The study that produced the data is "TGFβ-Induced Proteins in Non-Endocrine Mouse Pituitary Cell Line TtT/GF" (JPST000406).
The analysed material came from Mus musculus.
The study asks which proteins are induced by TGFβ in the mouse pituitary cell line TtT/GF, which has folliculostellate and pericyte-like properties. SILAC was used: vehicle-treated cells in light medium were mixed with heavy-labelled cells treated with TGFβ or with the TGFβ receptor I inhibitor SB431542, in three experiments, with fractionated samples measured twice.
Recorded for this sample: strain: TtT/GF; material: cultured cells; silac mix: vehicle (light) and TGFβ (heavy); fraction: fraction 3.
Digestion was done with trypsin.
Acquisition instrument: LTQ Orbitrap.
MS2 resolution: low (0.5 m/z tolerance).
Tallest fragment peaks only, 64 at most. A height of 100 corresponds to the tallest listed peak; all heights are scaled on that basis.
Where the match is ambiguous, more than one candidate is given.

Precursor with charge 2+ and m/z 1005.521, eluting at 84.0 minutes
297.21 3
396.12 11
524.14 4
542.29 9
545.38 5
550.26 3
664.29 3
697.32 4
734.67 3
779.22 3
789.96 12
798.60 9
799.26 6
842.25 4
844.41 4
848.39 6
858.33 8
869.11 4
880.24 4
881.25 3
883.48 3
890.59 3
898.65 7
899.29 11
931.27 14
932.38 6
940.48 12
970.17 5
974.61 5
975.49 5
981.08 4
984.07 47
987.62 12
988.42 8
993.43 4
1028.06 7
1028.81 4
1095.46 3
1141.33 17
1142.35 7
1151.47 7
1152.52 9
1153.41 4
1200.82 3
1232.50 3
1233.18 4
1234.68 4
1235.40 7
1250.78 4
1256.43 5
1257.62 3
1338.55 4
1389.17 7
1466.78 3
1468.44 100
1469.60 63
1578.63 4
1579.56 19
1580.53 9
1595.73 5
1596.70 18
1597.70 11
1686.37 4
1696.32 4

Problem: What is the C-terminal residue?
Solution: Lysine, i.e. K.

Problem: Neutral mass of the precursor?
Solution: 2009.027 Da, where the mass equals 2 times (m/z − 1.00728).

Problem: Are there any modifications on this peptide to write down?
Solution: Yes, it is modified: a heavy SILAC label on K18.

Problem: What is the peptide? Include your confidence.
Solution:
#1 NVTVQPDDPISFMQLTAK(+6) - 0.99

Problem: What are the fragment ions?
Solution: 1468.44 y13, 1469.60 y13 M+1, 1579.56 y14-NH3, 1596.70 y14, 1141.33 y10, 931.27 y8, 789.96 y14-H2O^2, 396.12 b4-H2O, 1597.70 y14 M+1, 899.29 y16^2, 1580.53 y14-NH3 M+1, 542.29 b5, 798.60 y14^2, 1142.35 y10 M+1, 932.38 y8 M+1, 848.39 y15^2, 1256.43 y11, 869.11 b8, 844.41 y7, 697.32 y6, 524.14 b5-H2O, 1578.63 y14-H2O, 734.67 y13^2, 1257.62 y11 M+1

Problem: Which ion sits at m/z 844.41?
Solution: You are looking at y7 at m/z 844.41, which corresponds to the last 7 residues (FMQLTAK), charge 1+.

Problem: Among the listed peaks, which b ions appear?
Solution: b5 and b8.

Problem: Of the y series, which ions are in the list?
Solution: y6, y7, y8, y10, y11, y13, y14, y15 and y16.